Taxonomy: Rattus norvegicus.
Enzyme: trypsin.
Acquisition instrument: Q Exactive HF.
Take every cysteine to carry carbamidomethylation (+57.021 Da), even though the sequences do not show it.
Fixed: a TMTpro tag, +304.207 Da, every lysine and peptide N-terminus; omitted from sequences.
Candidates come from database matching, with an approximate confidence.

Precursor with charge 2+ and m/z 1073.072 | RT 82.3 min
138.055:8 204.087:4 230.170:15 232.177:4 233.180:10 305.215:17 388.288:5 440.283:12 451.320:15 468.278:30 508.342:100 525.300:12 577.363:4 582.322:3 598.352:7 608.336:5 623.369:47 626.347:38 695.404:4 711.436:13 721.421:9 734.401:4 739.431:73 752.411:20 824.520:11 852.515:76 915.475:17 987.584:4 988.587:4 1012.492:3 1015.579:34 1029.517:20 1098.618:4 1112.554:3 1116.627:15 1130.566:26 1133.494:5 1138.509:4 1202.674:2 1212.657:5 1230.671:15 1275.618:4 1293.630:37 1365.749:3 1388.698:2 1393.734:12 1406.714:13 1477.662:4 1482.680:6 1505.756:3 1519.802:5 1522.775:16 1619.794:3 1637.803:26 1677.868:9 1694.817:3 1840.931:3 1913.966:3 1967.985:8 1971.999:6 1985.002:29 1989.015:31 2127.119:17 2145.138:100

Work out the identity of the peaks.
305.215 (tag ion) | 440.283 (a1) | 451.320 (y1) | 468.278 (b1) | 508.342 (y2) | 525.300 (b2) | 598.352 (a3) | 608.336 (b3-H2O) | 623.369 (y3) | 626.347 (b3) | 711.436 (a4) | 721.421 (b4-H2O) | 734.401 (y4-H2O) | 739.431 (b4) | 752.411 (y4) | 824.520 (a5) | 852.515 (b5) | 915.475 (y5) | 987.584 (a6) | 988.587 (a6 13C) | 1012.492 (y6-NH3) | 1015.579 (b6) | 1029.517 (y6) | 1098.618 (b7-H2O) | 1112.554 (y7-H2O) | 1116.627 (b7) | 1130.566 (y7) | 1202.674 (a8) | 1212.657 (b8-H2O) | 1230.671 (b8) | 1275.618 (y8-H2O) | 1293.630 (y8) | 1388.698 (y9-H2O) | 1393.734 (b9) | 1406.714 (y9) | 1505.756 (b10-NH3) | 1519.802 (y10) | 1522.775 (b10) | 1619.794 (b11-H2O) | 1637.803 (b11) | 1677.868 (y12) | 1694.817 (b12) | 2145.138 (precursor)

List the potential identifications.
- YGTLIYTNYEN[Deamidated]GK (prob. 0.99)

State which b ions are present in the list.
b1, b2, b3, b4, b5, b6, b7, b8, b9, b10, b11 and b12.